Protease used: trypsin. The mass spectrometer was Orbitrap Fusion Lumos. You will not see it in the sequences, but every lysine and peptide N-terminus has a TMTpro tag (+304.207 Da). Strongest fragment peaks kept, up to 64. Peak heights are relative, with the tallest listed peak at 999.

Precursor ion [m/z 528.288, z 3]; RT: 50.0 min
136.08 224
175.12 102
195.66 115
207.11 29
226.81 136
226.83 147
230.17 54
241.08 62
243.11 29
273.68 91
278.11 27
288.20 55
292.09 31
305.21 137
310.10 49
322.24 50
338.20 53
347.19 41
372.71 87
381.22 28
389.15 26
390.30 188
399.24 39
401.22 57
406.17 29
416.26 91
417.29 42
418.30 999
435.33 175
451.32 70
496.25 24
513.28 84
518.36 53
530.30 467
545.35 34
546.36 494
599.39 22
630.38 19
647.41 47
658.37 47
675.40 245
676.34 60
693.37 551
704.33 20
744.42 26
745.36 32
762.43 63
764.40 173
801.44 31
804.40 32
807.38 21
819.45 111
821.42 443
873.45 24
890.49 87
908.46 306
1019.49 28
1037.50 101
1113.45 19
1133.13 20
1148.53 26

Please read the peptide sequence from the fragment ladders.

The 3+ precursor at m/z 528.288 corresponds to a neutral mass of 1581.842 Da.

y ladder from the C-terminus, baseline water + proton = 19.018:
y1 175.12: +156.10 = R
y2 288.20: +113.08 = L/I
y3 416.26: +128.06 = Q
y4 530.30: +114.04 = N
y5 693.37: +163.07 = Y
y6 764.40: +71.03 = A
y7 821.42: +57.02 = G
y8 908.46: +87.04 = S
y9 1037.50: +129.04 = E
From the final y ion to the full peptide (MH+): 545.35 = tentatively L/I + Q, after taking off the terminal +304.21, order unknown

b ladder, read from the N-terminal end, beginning with a proton (1.007):
b1 418.30: +417.29 = L/I with the terminal +304.21
b2 546.36: +128.06 = Q
b3 675.40: +129.04 = E
b4 762.43: +87.03 = S
b5 819.45: +57.02 = G
b6 890.49: +71.04 = A

The matched peptide reads IQESGAYNQLR and has a calculated mass of 1581.844 Da. Note that the steps do not separate L from I.

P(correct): 0.99
Peaks accounted for:
b1: 418.30
y5: 693.37
b2: 546.36
y4: 530.30
y7: 821.42
y8: 908.46
b3: 675.40
immonium Y: 136.08
a1: 390.30
y6: 764.40
cleaved tag: 305.21
b5: 819.45
y1: 175.12
y9: 1037.50
y3: 416.26
b6: 890.49
y4-NH3: 513.28
b4: 762.43
y5-NH3: 676.34
y2: 288.20
a2: 518.36
b3-NH3: 658.37
a3: 647.41
y5^2+: 347.19
y3-NH3: 399.24
y7-NH3: 804.40
b5-H2O: 801.44
int(YNQ): 406.17
int(NQ): 243.11
y9-H2O: 1019.49
int(YN): 278.11
b4-H2O: 744.42
y10-NH3: 1148.53